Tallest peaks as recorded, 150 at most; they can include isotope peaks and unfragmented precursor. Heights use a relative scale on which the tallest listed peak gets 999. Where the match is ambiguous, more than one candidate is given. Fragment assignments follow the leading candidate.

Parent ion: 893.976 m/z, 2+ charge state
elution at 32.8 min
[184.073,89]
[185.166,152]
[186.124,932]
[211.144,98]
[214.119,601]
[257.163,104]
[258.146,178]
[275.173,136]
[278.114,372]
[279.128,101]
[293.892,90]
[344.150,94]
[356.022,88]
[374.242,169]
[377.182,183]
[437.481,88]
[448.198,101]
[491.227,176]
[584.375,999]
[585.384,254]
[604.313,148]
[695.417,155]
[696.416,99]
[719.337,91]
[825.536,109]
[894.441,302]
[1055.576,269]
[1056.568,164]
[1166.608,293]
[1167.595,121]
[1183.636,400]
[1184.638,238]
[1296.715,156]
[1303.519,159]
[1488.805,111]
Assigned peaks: 584.375 = y_5, 186.124 = a_2, 214.119 = b_2, 1183.636 = y_10, 278.114 = int YN, 1166.608 = y_10-17, 1055.576 = y_9, 1184.638 = y_10 M+1, 377.182 = b_3, 258.146 = y_2-17, 491.227 = b_4, 374.242 = y_3, 1296.715 = y_11, 695.417 = y_6-17, 604.313 = b_5, 275.173 = y_2, 257.163 = y_2-18, 696.416 = y_6-17 M+1, 211.144 = int PL
Sequence: NVYNIQDDIQPLVQK
Conf.: 0.99
Next best: none close
Formula: C79H127N21O26 | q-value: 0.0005 | Measured neutral mass: 1785.937 Da | Residues the ladder does not order: N1-V2, D7-Q10, P11-L12, Q14-K15

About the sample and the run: Protein cleavage by trypsin. Fragmentation method: HCD.